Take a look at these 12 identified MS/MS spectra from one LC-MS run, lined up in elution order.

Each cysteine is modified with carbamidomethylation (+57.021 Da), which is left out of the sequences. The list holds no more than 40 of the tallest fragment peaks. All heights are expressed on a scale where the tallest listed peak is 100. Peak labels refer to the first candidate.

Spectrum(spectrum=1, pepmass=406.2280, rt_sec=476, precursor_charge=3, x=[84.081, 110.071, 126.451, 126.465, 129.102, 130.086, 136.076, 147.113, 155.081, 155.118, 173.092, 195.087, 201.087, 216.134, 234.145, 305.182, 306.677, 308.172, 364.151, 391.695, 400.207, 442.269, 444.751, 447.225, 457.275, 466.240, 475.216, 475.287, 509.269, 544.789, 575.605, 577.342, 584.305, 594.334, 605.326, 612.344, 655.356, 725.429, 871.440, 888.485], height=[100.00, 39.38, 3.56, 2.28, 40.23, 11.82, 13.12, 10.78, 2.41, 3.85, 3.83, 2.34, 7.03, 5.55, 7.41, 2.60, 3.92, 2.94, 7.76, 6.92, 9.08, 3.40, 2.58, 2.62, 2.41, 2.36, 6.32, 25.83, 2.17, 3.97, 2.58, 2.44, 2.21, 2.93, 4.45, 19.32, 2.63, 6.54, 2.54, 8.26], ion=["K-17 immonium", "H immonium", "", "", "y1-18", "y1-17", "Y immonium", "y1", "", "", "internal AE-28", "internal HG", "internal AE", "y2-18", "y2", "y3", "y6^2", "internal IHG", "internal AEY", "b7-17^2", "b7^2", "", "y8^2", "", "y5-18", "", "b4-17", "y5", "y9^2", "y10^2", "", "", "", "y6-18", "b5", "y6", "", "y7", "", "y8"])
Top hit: KAEYIHGLASK
Assignment confidence: 99%
Modifications: none
Precursor mass error: +0.8 ppm
From protein: HhH-GPD domain-containing protein (SMACR_05541, A0A8S8ZW31)
Observed mass: 1215.662 Da

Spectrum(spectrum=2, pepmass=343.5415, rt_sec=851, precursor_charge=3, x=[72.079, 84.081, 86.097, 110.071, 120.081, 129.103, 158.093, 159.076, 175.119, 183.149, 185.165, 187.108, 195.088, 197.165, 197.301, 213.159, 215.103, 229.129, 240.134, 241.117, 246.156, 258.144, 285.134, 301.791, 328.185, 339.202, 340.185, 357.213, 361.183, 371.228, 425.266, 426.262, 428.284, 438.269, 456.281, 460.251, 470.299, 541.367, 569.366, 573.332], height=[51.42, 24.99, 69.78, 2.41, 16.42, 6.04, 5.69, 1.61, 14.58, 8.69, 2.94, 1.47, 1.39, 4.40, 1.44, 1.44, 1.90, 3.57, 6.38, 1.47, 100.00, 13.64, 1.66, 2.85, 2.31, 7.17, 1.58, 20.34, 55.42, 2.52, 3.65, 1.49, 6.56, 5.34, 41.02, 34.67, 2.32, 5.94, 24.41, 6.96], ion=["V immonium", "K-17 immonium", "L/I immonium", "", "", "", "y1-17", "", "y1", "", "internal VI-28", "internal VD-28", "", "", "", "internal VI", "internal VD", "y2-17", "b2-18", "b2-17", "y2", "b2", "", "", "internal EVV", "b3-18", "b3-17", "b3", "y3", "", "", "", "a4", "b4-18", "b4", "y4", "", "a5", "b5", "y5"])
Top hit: KEVVIVDAR
Assignment confidence: 99%
Modifications: none
Precursor mass error: +0.1 ppm
From protein: Rhodanese domain-containing protein (SMACR_01709, A0A8S9A5G5)
Observed mass: 1027.603 Da

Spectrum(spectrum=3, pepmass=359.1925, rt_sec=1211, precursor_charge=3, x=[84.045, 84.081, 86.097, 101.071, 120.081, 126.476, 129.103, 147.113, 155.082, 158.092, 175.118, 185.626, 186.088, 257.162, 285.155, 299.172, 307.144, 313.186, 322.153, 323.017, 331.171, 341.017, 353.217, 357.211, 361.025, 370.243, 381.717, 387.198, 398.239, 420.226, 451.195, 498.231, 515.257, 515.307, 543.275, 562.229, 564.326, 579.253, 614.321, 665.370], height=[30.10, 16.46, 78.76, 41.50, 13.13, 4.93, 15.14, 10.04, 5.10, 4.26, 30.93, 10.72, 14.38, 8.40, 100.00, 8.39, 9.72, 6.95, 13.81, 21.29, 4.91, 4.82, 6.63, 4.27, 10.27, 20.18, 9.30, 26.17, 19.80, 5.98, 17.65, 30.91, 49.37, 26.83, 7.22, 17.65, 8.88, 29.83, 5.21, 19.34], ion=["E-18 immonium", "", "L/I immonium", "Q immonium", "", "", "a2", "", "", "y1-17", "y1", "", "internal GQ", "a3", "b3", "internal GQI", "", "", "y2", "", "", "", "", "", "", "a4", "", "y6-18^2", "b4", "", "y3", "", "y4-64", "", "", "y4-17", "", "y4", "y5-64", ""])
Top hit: VGQIVQEM[+15.9949]R
Assignment confidence: 90%
Modifications: oxidation on M8
Precursor mass error: +6.0 ppm
From protein: Elongation factor 2 (SMACR_00852, A0A8S9A7J5)
Observed mass: 1074.556 Da

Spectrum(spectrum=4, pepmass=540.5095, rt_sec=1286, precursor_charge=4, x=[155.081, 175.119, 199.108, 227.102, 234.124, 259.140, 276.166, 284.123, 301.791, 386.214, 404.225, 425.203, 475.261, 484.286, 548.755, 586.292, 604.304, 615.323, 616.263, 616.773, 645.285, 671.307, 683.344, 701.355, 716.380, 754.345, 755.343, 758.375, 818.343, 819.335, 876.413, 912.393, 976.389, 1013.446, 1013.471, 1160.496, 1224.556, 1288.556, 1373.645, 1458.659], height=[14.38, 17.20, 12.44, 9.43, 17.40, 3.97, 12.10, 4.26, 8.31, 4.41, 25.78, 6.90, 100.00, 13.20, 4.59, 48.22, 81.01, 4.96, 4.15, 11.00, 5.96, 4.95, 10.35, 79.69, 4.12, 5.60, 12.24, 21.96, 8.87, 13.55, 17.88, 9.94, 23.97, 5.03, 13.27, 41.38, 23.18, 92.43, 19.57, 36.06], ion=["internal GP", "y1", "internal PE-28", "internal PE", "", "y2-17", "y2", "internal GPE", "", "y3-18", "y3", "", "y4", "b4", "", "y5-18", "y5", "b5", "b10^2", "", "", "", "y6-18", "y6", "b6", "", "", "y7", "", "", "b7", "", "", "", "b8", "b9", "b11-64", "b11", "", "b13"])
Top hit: RVVEMTCHM[+15.9949]AGLGPEAQTR
Assignment confidence: 99%
Modifications: oxidation on M9
Precursor mass error: +0.3 ppm
From protein: Amidohydrolase-related domain-containing protein (SMACR_03114, A0A8S9A0P8)
Observed mass: 2158.009 Da

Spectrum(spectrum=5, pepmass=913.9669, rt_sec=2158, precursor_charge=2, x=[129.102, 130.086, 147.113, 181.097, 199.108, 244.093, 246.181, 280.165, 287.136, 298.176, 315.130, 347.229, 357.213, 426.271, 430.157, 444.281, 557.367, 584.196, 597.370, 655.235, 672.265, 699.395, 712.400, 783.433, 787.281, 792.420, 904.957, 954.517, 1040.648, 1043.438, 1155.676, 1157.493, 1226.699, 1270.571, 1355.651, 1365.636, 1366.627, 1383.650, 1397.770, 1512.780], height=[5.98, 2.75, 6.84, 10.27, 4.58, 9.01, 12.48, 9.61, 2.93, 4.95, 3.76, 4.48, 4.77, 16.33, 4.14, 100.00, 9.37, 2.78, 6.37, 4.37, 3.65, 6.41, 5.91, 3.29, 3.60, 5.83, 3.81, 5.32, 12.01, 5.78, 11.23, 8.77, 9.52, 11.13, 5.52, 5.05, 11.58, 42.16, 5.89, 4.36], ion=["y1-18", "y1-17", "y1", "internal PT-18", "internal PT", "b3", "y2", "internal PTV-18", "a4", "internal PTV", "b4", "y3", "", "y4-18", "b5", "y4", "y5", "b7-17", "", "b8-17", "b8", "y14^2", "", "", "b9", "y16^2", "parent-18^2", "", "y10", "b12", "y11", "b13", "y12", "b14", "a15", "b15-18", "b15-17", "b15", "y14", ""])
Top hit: GADADGNADKGANLLPTVK
Assignment confidence: 99%
Modifications: none
Precursor mass error: +1.2 ppm
From protein: Protein kinase domain-containing protein (SMACR_08748, A0A8S9A1P5)
Observed mass: 1825.919 Da

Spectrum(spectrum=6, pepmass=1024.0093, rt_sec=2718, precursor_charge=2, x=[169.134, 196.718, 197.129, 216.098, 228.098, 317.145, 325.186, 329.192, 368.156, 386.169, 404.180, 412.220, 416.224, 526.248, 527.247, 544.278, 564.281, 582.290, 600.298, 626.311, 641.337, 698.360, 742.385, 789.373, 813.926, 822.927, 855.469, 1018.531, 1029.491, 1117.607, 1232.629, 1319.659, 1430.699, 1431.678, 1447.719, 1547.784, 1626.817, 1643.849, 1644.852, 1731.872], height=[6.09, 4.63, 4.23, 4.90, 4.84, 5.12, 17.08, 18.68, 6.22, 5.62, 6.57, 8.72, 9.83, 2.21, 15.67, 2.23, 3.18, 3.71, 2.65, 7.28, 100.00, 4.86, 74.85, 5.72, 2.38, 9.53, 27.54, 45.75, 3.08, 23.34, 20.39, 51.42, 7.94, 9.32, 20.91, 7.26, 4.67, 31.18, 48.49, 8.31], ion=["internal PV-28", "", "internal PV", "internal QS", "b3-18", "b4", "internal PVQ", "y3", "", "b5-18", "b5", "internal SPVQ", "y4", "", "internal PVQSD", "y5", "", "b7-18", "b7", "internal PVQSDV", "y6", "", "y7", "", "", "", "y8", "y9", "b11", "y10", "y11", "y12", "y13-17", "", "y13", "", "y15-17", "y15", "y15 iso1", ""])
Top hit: STGASPVQSDVYITPQSPGR
Assignment confidence: 99%
Modifications: none
Precursor mass error: +1.1 ppm
From protein: Uncharacterized protein (SMACR_04373, A0A8S8ZHL8)
Observed mass: 2046.004 Da

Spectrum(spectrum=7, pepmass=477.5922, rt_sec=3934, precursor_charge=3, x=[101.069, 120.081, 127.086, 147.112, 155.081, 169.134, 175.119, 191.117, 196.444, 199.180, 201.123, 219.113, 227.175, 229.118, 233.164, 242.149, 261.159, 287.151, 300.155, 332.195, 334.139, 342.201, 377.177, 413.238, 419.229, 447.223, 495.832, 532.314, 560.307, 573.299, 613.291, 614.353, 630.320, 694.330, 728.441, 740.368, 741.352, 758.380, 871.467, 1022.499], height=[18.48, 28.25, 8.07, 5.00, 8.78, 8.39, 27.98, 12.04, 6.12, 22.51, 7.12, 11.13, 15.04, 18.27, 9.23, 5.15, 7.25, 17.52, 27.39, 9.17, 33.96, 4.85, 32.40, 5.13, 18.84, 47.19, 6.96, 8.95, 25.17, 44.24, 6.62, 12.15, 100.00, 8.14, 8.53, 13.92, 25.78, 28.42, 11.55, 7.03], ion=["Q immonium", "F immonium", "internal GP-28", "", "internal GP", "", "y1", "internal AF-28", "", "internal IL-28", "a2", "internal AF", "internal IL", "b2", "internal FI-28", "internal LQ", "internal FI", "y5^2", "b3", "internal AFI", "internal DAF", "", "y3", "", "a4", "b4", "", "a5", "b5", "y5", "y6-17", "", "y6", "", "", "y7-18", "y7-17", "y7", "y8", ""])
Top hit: IDAFILQGPVSDR
Assignment confidence: 99%
Modifications: none
Precursor mass error: -1.2 ppm
From protein: DUF1749-domain-containing protein (SMACR_12611, A0A8S8ZPE4)
Observed mass: 1429.755 Da

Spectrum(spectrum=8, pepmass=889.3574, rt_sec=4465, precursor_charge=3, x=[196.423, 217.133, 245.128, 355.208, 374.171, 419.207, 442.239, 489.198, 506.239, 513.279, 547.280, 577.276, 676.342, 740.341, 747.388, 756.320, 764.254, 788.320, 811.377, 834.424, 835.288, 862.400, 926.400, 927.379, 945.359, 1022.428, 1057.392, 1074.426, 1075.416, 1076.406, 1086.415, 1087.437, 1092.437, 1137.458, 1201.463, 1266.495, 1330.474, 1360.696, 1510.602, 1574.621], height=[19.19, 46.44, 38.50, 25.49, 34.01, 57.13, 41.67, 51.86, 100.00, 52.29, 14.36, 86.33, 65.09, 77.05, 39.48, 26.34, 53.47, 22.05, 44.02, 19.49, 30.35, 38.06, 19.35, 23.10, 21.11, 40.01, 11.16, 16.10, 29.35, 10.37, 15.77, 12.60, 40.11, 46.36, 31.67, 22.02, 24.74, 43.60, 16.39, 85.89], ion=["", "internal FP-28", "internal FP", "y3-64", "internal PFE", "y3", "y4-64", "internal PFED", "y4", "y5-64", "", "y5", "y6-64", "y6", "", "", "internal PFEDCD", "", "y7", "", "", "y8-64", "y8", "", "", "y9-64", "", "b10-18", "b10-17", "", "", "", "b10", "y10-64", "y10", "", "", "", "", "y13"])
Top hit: TNQDGEGWGFPFEDCDAYASPM[+15.9949]R
Assignment confidence: 90%
Modifications: oxidation on M22
Precursor mass error: +0.7 ppm
From protein: WSC domain-containing protein (SMACR_06718, A0A8S8ZFI5)
Observed mass: 2665.050 Da

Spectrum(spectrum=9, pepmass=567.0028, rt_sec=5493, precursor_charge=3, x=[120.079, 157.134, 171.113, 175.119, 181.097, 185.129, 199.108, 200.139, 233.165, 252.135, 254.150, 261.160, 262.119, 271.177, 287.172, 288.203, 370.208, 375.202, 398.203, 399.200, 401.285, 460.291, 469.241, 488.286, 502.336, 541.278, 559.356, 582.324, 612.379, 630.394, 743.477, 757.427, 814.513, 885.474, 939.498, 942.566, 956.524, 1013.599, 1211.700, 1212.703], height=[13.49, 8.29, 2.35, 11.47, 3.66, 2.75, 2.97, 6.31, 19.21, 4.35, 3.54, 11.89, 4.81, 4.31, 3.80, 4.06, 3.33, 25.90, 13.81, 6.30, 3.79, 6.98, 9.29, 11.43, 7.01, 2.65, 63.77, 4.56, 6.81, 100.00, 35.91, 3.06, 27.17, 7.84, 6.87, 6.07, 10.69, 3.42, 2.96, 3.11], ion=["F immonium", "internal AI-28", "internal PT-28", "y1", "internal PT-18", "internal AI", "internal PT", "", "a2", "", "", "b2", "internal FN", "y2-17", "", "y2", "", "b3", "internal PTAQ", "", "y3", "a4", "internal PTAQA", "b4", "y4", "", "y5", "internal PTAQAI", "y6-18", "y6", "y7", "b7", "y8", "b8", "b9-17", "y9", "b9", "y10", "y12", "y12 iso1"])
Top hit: LFNLPTAQAIAGTLIR
Assignment confidence: 99%
Modifications: none
Precursor mass error: +2.2 ppm
From protein: Calmodulin (SMACR_00692, A0A8S8ZWS0)
Observed mass: 1697.987 Da

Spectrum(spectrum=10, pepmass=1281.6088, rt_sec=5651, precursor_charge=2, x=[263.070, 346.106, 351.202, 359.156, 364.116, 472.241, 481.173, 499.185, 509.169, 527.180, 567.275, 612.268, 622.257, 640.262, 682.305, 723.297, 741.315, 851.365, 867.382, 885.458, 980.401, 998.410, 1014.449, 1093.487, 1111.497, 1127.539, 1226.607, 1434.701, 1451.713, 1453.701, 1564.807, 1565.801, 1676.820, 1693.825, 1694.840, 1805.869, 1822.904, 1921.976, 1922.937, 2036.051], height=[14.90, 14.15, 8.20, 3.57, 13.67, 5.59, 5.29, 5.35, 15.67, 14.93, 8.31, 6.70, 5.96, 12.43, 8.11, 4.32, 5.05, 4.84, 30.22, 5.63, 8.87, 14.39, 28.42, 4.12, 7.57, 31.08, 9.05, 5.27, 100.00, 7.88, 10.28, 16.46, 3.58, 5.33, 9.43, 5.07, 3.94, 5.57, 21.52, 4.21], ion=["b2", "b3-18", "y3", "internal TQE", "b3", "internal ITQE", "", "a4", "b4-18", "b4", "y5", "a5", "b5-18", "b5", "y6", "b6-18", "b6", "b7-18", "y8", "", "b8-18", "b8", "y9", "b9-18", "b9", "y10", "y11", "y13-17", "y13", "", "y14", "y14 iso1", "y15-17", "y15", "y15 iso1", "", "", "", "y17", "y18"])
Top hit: M[+15.9949]DTYITQELPQVLFGQDSEFGK
Assignment confidence: 99%
Modifications: oxidation on M1
Precursor mass error: +1.4 ppm
From protein: S-formylglutathione hydrolase (SMACR_02251, A0A8S8ZJR2)
Observed mass: 2561.203 Da

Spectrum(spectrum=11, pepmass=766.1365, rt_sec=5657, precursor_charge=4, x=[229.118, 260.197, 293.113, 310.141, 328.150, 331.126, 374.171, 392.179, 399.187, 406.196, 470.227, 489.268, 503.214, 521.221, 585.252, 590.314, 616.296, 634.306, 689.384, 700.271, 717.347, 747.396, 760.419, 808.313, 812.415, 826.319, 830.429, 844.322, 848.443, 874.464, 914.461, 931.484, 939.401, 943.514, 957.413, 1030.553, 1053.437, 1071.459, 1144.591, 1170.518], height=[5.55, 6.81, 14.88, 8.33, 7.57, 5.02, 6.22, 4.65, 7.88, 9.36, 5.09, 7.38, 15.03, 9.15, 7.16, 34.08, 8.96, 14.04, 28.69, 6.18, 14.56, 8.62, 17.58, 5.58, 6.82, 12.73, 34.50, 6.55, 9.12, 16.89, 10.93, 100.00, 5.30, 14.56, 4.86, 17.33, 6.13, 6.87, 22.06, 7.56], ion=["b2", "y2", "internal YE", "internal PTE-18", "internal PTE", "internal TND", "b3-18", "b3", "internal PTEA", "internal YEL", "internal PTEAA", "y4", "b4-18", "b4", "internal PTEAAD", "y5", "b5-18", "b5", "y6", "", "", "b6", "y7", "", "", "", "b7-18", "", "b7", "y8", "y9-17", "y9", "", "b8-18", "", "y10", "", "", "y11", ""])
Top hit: EVYELLTIPTEAADDGSLNVGNAVTNDLK
Assignment confidence: 99%
Modifications: none
Precursor mass error: +1.0 ppm
From protein: Thioredoxin-like fold domain-containing protein (SMACR_05813, A0A8S8ZGF2)
Observed mass: 3060.517 Da

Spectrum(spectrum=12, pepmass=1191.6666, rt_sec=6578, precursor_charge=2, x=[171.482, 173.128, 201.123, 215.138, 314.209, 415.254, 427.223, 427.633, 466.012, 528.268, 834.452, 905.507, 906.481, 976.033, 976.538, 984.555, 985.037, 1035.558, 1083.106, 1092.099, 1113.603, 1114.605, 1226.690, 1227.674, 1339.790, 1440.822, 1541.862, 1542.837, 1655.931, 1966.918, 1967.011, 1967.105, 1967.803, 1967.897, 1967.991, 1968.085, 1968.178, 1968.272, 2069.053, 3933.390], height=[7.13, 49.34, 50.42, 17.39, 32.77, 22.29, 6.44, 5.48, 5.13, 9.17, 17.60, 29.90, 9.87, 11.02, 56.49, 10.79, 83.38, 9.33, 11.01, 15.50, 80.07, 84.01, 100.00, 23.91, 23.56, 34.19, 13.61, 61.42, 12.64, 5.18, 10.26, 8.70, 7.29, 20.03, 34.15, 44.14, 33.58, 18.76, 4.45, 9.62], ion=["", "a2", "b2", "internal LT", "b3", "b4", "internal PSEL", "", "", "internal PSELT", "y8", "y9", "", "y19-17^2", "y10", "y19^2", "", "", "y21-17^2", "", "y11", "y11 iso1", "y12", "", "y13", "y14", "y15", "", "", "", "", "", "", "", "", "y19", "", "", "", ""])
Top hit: SILTPSELTTLLHAASSLTSLAR
Assignment confidence: 99%
Modifications: none
Precursor mass error: +0.9 ppm
From protein: Phytanoyl-CoA dioxygenase family protein (SMACR_03481, A0A8S8ZXQ5)
Observed mass: 2381.319 Da

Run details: The sample was sourced from Sordaria macrospora. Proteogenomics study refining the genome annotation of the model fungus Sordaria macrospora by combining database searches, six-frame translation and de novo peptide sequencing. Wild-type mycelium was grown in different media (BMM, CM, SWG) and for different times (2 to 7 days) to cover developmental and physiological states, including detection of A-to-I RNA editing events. Proteins were subjected to digestion with trypsin.